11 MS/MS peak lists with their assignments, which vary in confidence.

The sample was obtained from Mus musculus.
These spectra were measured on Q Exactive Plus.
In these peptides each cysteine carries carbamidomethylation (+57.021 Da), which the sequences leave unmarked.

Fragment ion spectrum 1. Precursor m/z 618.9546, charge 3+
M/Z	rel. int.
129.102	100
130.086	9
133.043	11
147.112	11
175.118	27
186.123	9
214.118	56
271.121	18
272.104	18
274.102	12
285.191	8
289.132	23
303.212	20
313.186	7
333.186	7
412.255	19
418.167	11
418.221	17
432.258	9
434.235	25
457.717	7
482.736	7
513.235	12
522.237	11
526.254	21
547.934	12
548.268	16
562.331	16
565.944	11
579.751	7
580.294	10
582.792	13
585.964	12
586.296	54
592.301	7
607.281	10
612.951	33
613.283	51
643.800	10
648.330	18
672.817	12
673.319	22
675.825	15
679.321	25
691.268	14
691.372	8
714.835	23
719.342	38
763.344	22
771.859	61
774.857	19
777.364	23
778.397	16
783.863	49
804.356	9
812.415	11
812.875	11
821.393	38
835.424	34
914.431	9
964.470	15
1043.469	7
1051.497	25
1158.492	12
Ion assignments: y1 +R 175.118, y3 +SA 333.186, y4 +T 434.235, y5 +K 562.331, y6 +E 691.372, y7 +S 778.397, y8 +G 835.424, y9 +E 964.470, y9^2+ 482.736, y10 +S 1051.497, y10^2+ 526.254, y11^2+ +L 582.792, y13^2+ +GE 675.825, y14^2+ +S 719.342, y15^2+ +E 783.863, b2 +CK 289.132, b6 691.268, b7 +L 804.356, y15-H2O^2+ 774.857, b2-H2O 271.121, b2-NH3 272.104, a1 133.043, p-H2O^3+ 612.951, p-NH3^3+ 613.283, ESG internal 274.102
Match: CKESGELSEGSEKTSAR
P(correct): 0.99
Formula: C72H123N23O32S
Precursor neutral mass: 1853.842 Da

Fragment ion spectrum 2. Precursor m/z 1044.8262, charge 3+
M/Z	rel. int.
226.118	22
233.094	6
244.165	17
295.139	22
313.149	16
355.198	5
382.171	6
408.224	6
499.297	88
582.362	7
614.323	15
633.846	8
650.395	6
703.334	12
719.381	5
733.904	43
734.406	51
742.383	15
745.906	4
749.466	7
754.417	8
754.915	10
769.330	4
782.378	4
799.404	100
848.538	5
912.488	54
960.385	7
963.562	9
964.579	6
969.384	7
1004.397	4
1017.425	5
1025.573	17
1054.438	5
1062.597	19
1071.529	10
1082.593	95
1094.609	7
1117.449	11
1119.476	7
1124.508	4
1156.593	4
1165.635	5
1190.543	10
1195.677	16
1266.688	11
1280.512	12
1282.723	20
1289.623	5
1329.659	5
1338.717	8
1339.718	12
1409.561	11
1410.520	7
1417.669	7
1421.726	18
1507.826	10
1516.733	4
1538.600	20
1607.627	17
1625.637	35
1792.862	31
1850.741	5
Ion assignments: y4 499.297, y5 +D 614.323, y6 +Q 742.383, y7 +G 799.404, y8 +L 912.488, y9 +L 1025.573, y10 +G 1082.593, y11 +I 1195.677, y12 +S 1282.723, y14 +PQ 1507.826, y14^2+ 754.417, b10 1117.449, b11 +Y 1280.512, b12 +E 1409.561, b13 +E 1538.600, b14 +S 1625.637, b16 +PQ 1850.741, b17^2+ +S 969.384, b19^2+ +IG 1054.438, y7-NH3 782.378, y14-NH3^2+ 745.906, b14-H2O 1607.627, b17-H2O^2+ 960.385, b18-NH3^2+ 1017.425, PQ internal 226.118, SPQ-H2O internal 295.139, SPQ internal 313.149, y14^2+ isotope 754.915
Match: TSNSTESCHLYEESPQSIGLLGQDPNLR
P(correct): 0.99
Formula: C130H206N38O50S
Precursor neutral mass: 3131.457 Da

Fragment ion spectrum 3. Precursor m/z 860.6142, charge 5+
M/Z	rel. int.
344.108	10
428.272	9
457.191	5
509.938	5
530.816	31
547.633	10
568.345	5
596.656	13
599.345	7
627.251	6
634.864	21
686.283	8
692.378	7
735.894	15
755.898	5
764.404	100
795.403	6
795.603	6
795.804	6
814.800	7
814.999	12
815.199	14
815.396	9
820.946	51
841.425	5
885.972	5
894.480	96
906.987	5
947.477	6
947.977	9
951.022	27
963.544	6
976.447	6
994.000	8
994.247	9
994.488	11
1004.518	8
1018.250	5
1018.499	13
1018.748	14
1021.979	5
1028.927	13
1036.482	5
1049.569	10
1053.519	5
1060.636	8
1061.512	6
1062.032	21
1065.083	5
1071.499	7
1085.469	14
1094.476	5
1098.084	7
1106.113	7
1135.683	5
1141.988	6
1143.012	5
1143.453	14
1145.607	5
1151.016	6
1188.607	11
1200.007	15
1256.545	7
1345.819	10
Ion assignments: none
Match: unidentified
Precursor neutral mass: 4298.035 Da

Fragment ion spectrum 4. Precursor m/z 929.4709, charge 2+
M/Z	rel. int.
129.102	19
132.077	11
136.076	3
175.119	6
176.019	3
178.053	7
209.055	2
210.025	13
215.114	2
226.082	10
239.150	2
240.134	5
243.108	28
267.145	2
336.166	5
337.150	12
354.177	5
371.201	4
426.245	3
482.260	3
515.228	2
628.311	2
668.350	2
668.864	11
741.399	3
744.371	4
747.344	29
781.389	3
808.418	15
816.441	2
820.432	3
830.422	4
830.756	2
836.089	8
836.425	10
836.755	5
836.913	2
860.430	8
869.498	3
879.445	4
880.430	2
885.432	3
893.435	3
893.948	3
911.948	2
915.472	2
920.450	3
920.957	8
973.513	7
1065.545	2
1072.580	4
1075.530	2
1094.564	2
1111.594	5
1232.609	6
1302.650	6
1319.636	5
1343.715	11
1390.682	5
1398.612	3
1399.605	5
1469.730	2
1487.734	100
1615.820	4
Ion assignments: y1 +R 175.119, y7 747.344, y8 +L 860.430, y9 +L 973.513, y10 +V 1072.580, y11 +C 1232.609, y12 +S 1319.636, y13 +A 1390.682, y14 +P 1487.734, y14^2+ 744.371, y15 +K 1615.820, y15^2+ 808.418, b2 +NQ 243.108, b3 +K 371.201, b8 885.432, b10 +LL 1111.594, y14-H2O 1469.730, b2-NH3 226.082, b3-NH3 354.177, b10-NH3 1094.564, a2 215.114, p-NH3^2+ 920.957, PASCV internal 515.228, PASCVL internal 628.311
Match: NQKPASCVLLPASGMER
P(correct): 0.99
Formula: C77H132N24O25S2
Precursor neutral mass: 1856.927 Da

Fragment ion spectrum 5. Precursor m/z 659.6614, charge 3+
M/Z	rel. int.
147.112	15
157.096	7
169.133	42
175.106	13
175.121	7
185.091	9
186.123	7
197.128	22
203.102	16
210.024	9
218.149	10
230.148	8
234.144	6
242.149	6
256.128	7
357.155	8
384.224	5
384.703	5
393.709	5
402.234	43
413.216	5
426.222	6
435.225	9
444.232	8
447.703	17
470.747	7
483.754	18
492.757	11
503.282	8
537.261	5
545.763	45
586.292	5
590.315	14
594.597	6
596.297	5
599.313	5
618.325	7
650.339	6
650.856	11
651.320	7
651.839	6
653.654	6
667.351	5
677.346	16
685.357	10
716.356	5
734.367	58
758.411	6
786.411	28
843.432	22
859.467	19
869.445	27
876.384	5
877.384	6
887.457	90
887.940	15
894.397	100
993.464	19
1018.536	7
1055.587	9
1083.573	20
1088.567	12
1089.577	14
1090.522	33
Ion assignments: y1 +K 147.112, y2 +A 218.149, y4 +PS 402.234, y5 +T 503.282, y6 +S 590.315, y7 +S 677.346, y8 +G 734.367, y9 +C 894.397, y9^2+ 447.703, y10 +V 993.464, y11 +P 1090.522, y11^2+ 545.763, y18^2+ 887.940, b2 +TT 203.102, b6 618.325, b8 +PA 786.411, b8^2+ 393.709, b9 +T 887.457, b9^2+ 444.232, b10^2+ +P 492.757, b11 +V 1083.573, y4-H2O 384.224, y8-H2O 716.356, y9-H2O 876.384, b2-H2O 185.091, b3-H2O 256.128, b8-H2O^2+ 384.703, b9-H2O 869.445, b9-H2O^2+ 435.225, b10-H2O^2+ 483.754, a2 175.106, a8 758.411, a9 859.467, a11 1055.587, p-H2O^3+ 653.654, PV-CO internal 169.133, PV internal 197.128, PVC internal 357.155
Match: TTATRSPATPVCGSSTPSAK
P(correct): 0.99
Formula: C80H137N25O31S
Precursor neutral mass: 1975.962 Da

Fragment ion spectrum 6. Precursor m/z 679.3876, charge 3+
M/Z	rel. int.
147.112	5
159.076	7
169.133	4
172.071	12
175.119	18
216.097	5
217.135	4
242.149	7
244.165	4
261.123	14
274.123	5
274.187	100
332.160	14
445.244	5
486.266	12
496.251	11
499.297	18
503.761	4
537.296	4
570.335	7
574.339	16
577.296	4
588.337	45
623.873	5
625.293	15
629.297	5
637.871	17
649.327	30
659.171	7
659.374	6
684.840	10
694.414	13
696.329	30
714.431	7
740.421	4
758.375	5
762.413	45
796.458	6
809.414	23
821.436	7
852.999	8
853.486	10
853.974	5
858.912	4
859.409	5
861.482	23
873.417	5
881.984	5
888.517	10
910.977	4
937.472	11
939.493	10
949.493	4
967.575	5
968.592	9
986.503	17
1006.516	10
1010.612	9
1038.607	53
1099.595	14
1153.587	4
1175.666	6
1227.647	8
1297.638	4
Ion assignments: y1 +R 175.119, y2 +V 274.187, y4 +PD 486.266, y5 +Y 649.327, y6 +L 762.413, y7 +V 861.482, y14^2+ 796.458, y15^2+ +L 852.999, y16^2+ +A 888.517, b2 +[Acetyl]-AF 261.123, b3 +A 332.160, b4 +L 445.244, b6 +LR 714.431, b9 +PVG 967.575, b10 +A 1038.607, b11 +H 1175.666, b11^2+ 588.337, b12^2+ +V 637.871, b13^2+ +L 694.414, b16^2+ +YPD 881.984, a10 1010.612
Match: [Acetyl]-AFALLRPVGAHVLYPDVR
P(correct): 0.99
Formula: C96H150N26O23
Precursor neutral mass: 2035.141 Da

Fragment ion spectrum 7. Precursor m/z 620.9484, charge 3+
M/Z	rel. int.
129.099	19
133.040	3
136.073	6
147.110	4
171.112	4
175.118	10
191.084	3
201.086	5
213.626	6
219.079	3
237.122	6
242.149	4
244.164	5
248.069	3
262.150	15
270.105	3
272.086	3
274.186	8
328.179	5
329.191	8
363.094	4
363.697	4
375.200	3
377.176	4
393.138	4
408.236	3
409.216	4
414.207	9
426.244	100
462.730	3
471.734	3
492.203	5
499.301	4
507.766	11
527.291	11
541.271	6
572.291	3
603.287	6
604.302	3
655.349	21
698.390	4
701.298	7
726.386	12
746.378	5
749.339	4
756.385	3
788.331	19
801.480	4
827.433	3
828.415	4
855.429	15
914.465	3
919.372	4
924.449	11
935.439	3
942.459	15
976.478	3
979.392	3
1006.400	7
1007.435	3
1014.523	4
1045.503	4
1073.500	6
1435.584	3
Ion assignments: y1 +R 175.118, y3 +PG 329.191, y4 +P 426.244, y4^2+ 213.626, y5 +D 541.271, y6 +C 701.298, y7 +S 788.331, y8 +M 919.372, y9 +S 1006.400, b3 +REQ 414.207, b4 +L 527.291, b5 +Q 655.349, b5^2+ 328.179, b6 +A 726.386, b6^2+ 363.697, b7 +E 855.429, b8 +S 942.459, b8^2+ 471.734, b9 +M 1073.500, b12 +SCD 1435.584, y4-H2O 408.236, y4-NH3 409.216, b8-H2O 924.449, b8-H2O^2+ 462.730, a4 499.301, a6 698.390, a7 827.433, a8 914.465, a9 1045.503, SM-CO internal 191.084, AE internal 201.086, SM internal 219.079, QL internal 242.149, SC internal 248.069, SCD internal 363.094, imm. C(cam) 133.040
Match: REQLQAESMSCDPPGR
P(correct): 0.99
Formula: C73H121N25O28S2
Precursor neutral mass: 1859.823 Da

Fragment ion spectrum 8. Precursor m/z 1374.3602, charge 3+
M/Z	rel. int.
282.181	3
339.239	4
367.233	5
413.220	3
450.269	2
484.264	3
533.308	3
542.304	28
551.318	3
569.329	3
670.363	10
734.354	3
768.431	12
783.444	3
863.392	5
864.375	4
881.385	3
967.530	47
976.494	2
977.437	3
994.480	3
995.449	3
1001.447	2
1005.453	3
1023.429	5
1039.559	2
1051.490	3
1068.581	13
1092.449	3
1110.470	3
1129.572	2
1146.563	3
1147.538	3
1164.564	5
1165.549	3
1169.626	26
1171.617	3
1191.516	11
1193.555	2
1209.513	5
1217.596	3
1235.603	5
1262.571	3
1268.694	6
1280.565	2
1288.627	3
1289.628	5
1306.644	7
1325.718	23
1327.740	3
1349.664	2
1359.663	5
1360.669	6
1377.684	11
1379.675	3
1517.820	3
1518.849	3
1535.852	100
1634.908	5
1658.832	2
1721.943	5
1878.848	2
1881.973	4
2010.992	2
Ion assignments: y5 542.304, y6 +Q 670.363, y7 +L 783.444, y9 +PS 967.530, y9^2+ 484.264, y10 +T 1068.581, y11 +T 1169.626, y12 +V 1268.694, y13 +G 1325.718, y15 +PI 1535.852, y15^2+ 768.431, y16 +V 1634.908, y17 +S 1721.943, y18 +C 1881.973, y19 +E 2010.992, y24^2+ 1288.627, b8 881.385, b9 +L 994.480, b10 +G 1051.490, b11 +L 1164.564, b12 +A 1235.603, b13 +A 1306.644, b14 +A 1377.684, b17 +PAL 1658.832, y15-H2O 1517.820, y15-NH3 1518.849, b9-NH3 977.437, b11-H2O 1146.563, b11-NH3 1147.538, b12-H2O 1217.596, b13-NH3 1289.628, b14-H2O 1359.663, b14-NH3 1360.669, PAL internal 282.181, VPIG internal 367.233, PALM internal 413.220, PIGVTT internal 569.329, b11 isotope 1165.549
Match: GMSLQSNYLGLAAAPALMSYAECSVPIGVTTPSLQPAQAR
P(correct): 0.99
Formula: C179H290N48O57S3
Precursor neutral mass: 4120.059 Da

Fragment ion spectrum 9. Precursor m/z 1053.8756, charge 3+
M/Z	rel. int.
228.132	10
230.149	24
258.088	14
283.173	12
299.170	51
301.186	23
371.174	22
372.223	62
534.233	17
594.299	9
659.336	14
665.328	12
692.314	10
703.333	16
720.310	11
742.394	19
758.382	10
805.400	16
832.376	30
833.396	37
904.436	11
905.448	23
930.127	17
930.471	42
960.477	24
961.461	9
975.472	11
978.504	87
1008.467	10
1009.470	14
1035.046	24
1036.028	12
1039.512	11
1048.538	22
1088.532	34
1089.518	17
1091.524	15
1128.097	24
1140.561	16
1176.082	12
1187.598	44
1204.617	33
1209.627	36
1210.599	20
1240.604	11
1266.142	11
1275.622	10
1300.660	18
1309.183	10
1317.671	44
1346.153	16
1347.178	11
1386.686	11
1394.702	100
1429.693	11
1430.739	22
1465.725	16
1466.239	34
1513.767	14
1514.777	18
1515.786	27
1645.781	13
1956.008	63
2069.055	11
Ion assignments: y6 703.333, y7 +E 832.376, y8 +K 960.477, y9 +Q 1088.532, y10 +V 1187.598, y10^2+ 594.299, y11 +I 1300.660, y17 1956.008, y17^2+ 978.504, y18 +L 2069.055, y18^2+ 1035.046, y19^2+ +W 1128.097, y20^2+ +Y 1209.627, y21^2+ +I 1266.142, y22^2+ +C 1346.153, y23^2+ +P 1394.702, y25^2+ +AA 1465.725, b2 +TK 230.149, b3 +A 301.186, b4 +A 372.223, b7 +PCI 742.394, b8 +Y 905.448, b9 +W 1091.524, b10 +L 1204.617, b13 +PLT 1515.786, b13^2+ 758.382, b16^2+ +ESQ 930.471, b3-H2O 283.173, VQ internal 228.132, PC internal 258.088, PCI internal 371.174, PCIY internal 534.233, PCIYW internal 720.310, PCIYWL internal 833.396, y9 isotope 1089.518, y25^2+ isotope 1466.239
Match: TKAAPCIYWLPLTESQIVQKEAEQAER
P(correct): 0.99
Formula: C140H223N37O44S
Precursor neutral mass: 3158.605 Da

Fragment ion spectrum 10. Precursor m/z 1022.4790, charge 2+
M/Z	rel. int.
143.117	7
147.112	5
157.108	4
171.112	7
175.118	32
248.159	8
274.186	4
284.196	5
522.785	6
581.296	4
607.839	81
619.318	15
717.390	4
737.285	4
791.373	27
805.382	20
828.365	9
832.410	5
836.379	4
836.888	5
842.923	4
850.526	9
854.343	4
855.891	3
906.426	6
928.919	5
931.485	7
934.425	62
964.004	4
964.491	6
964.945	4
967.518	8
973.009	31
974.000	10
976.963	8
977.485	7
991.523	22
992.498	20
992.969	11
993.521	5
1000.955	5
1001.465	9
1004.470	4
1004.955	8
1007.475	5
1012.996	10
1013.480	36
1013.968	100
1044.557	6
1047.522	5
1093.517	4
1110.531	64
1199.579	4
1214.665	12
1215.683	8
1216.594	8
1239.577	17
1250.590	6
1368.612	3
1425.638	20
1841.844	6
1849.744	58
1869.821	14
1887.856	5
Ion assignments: y1 +R 175.118, y2 +V 274.186, y5 +GYS 581.296, y7 +SC 828.365, y9 +GK 1013.480, y10 +P 1110.531, y11 +E 1239.577, y12 +E 1368.612, y13 +G 1425.638, y14^2+ +R 791.373, y15^2+ +E 855.891, b2 +VA 171.112, b5 +YER 619.318, b7 +GE 805.382, b8 +E 934.425, b11 +PGK 1216.594, b17 1869.821, y1-H2O 157.108, y10-NH3 1093.517, y16-NH3^2+ 928.919, b11-NH3 1199.579, a2 143.117, a8 906.426, a17 1841.844, p-NH3^2+ 1013.968
Match: VAYERGEEPGKSCGYSVR
P(correct): 0.99
Formula: C86H134N26O30S
Precursor neutral mass: 2042.943 Da

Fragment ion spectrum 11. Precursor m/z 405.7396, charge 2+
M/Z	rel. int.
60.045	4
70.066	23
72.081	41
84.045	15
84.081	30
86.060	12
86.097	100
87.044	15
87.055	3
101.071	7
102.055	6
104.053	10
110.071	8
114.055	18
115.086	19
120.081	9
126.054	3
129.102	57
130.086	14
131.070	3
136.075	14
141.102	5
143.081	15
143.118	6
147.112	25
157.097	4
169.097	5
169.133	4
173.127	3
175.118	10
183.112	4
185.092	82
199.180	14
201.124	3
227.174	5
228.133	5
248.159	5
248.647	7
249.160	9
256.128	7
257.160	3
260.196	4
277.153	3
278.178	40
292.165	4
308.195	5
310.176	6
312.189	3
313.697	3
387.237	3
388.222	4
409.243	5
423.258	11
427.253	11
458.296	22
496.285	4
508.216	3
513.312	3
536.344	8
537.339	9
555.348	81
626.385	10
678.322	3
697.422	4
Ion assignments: y1 +K 147.112, y2 +T 248.159, y4 +PL 458.296, y5 +P 555.348, y5^2+ 278.178, y6 +A 626.385, y6^2+ 313.697, y7 +A 697.422, b1 +[Acetyl]-A 114.055, b2 +A 185.092, b3 +A 256.128, y1-H2O 129.102, y1-NH3 130.086, y5-H2O 537.339, a1 86.060, a2 157.097, a3 228.133, AA-CO internal 115.086, AP-CO internal 141.102, AA internal 143.081, AP internal 169.097, PPL internal 308.195, PLT internal 312.189, PPLT internal 409.243, imm. P 70.066, imm. K-NH3 84.081, imm. L/I 86.097
Match: [Acetyl]-AAAPPLTK
P(correct): 0.99
Formula: C37H63N9O11
Precursor neutral mass: 809.465 Da